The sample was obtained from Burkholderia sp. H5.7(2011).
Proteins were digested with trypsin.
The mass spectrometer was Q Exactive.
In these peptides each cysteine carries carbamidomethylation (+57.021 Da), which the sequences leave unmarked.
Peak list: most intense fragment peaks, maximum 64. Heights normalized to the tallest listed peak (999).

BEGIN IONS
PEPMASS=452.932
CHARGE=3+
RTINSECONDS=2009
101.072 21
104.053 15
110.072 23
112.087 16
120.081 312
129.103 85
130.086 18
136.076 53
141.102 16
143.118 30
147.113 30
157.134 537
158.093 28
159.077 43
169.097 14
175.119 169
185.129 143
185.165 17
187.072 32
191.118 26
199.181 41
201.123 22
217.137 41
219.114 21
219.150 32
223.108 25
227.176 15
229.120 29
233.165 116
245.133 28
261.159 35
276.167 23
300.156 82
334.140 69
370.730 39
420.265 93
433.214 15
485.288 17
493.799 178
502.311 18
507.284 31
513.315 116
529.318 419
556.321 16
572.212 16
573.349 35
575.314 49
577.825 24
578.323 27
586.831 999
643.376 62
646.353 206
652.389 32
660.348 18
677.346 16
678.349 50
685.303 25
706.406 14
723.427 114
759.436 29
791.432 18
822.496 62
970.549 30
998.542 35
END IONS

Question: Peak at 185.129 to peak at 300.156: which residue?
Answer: The two peaks differ by 115.027; this matches aspartate (D), residue mass 115.027.

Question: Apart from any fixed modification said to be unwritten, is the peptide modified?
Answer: No, none to report.

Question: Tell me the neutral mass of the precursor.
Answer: It is 1355.774 Da, since (m/z − 1.00728) × 3 gives that value.

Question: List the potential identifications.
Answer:
1. ALDAFVARPAVAR - 0.99

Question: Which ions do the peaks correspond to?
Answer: [(112.087, "Imm-R-NH3"), (120.081, "Imm-F"), (141.102, "int. PA-CO"), (157.134, "a2"), (158.093, "y1-NH3"), (159.077, "int. DA-CO"), (169.097, "int. PA"), (175.119, "y1"), (185.129, "b2"), (187.072, "int. DA"), (191.118, "int. AF-CO"), (201.123, "int. LD-CO"), (219.114, "int. AF"), (229.120, "int. LD"), (300.156, "b3"), (334.140, "int. DAF"), (370.730, "y7^2"), (420.265, "y8^2"), (485.288, "y9-NH3^2"), (493.799, "y9^2"), (513.315, "y5"), (529.318, "y10^2"), (556.321, "b11^2"), (577.825, "y11-H2O^2"), (578.323, "y11-NH3^2"), (586.831, "y11^2"), (643.376, "y12^2"), (652.389, "y6-NH3"), (723.427, "y7-NH3"), (822.496, "y8-NH3")]

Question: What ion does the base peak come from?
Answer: The peak at m/z 586.831 is y11^2: the last 11 residues (DAFVARPAVAR), charge 2+.

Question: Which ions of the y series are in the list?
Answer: y1, y5, y7, y8, y9, y10, y11 and y12.

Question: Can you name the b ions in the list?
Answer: b2, b3 and b11.

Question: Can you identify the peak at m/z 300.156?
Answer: The peak at m/z 300.156 is assigned to b3, which represents the first 3 residues (ALD), charge 1+.